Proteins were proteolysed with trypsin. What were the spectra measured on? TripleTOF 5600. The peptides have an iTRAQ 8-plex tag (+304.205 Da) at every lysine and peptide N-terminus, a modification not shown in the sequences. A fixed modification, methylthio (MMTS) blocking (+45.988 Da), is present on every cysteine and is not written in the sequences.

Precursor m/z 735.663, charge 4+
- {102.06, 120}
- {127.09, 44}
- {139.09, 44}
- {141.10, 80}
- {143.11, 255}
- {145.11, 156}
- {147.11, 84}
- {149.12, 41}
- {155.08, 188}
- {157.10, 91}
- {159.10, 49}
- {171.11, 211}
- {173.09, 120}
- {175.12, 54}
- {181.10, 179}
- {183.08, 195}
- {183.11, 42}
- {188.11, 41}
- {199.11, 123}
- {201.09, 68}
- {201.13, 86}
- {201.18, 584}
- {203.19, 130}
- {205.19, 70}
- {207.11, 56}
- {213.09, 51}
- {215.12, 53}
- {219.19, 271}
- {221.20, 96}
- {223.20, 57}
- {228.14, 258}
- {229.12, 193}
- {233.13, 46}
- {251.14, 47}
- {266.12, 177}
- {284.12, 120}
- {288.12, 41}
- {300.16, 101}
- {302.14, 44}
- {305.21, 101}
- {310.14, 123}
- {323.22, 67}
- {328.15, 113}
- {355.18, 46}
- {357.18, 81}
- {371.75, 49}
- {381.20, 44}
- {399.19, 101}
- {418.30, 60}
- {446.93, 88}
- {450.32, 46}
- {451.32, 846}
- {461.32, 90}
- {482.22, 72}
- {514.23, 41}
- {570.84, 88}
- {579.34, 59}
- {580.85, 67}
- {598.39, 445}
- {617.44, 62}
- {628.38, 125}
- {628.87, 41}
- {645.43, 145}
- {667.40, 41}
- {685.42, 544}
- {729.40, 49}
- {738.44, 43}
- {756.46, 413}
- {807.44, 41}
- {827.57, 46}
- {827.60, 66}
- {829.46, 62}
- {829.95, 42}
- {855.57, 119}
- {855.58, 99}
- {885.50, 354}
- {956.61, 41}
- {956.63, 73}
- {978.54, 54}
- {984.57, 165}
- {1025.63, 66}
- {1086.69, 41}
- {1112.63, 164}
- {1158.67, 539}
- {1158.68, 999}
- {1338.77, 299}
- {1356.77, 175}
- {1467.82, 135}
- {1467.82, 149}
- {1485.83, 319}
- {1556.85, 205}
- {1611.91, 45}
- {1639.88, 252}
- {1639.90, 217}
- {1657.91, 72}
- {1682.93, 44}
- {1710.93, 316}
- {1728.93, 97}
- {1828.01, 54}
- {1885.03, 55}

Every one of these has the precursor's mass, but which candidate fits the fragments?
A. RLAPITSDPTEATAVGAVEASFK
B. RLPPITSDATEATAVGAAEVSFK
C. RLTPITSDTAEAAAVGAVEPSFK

Choose A, RLAPITSDPTEATAVGAVEASFK.

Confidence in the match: 99%
Peaks accounted for: Imm-E = 102.06 | AT-H2O internal = 155.08 | VG internal = 157.10 | AV internal = 171.11 | AT internal = 173.09 | PT-H2O internal = 181.10 | EA-H2O internal = 183.08 | PT internal = 199.11 | EA internal = 201.09 | VE-CO internal = 201.13 | AVG internal = 228.14 | VE internal = 229.12 | TEA-H2O internal = 284.12 | AVE internal = 300.16 | TEA internal = 302.14 | tag ion = 305.21 | PTE-H2O internal = 310.14 | b3^2 = 323.22 | PTE internal = 328.15 | GAVE internal = 357.18 | b4^2 = 371.75 | PTEA internal = 399.19 | y1 = 451.32 | b1 = 461.32 | b8-H2O^2 = 570.84 | y2 = 598.39 | a3 = 617.44 | b9^2 = 628.38 | b3 = 645.43 | y3-H2O = 667.40 | y3 = 685.42 | y4-H2O = 738.44 | y4 = 756.46 | b13^2 = 829.46 | b5 = 855.57 | y5 = 885.50 | b6 = 956.61 | b17^2 = 978.54 | y6 = 984.57 | b7-H2O = 1025.63 | y8 = 1112.63 | b8 = 1158.68 | b10-H2O = 1338.77 | b10 = 1356.77 | b11-H2O = 1467.82 | b11 = 1485.83 | b12 = 1556.85 | b13-H2O = 1639.90 | b13 = 1657.91 | b14-H2O = 1710.93 | b14 = 1728.93 | b15 = 1828.01 | b16 = 1885.03